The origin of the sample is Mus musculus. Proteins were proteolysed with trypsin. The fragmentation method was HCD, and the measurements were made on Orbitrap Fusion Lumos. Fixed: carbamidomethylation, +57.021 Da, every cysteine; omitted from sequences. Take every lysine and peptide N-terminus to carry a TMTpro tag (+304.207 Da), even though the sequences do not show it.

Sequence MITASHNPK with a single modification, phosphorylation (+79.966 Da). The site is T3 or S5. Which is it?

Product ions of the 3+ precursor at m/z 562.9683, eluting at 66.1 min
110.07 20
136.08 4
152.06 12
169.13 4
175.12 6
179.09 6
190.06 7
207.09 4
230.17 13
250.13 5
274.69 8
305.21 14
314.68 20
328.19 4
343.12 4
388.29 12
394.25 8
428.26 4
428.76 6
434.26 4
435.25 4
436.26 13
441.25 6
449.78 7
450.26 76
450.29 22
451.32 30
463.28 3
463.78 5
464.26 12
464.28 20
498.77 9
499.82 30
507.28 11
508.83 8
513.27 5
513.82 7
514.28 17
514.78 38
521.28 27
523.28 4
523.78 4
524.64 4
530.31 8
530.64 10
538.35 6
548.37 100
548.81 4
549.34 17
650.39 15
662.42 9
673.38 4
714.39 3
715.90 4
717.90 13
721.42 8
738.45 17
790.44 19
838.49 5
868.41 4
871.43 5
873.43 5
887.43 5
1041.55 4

S5 carries the modification: MITAS(+79.97)HNPK. When tested against b3 at 650.39 and b4 at 721.42, the placement at S5 holds and the placement at T3 does not.

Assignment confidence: 0.99
Fragment annotation: 548.37 y2 | 451.32 y1 | 521.28 b7-H3PO4^2+ | 110.07 imm H | 790.44 b5-H3PO4 | 549.34 b2 | 650.39 b3 | 305.21 whole tag | 436.26 b1 | 464.26 b6-H3PO4^2+ | 530.64 p-H3PO4^3+ isotope | 662.42 y3 | 274.69 y2^2+ | 530.31 p-H3PO4^3+ | 721.42 b4 | 1041.55 b7-H3PO4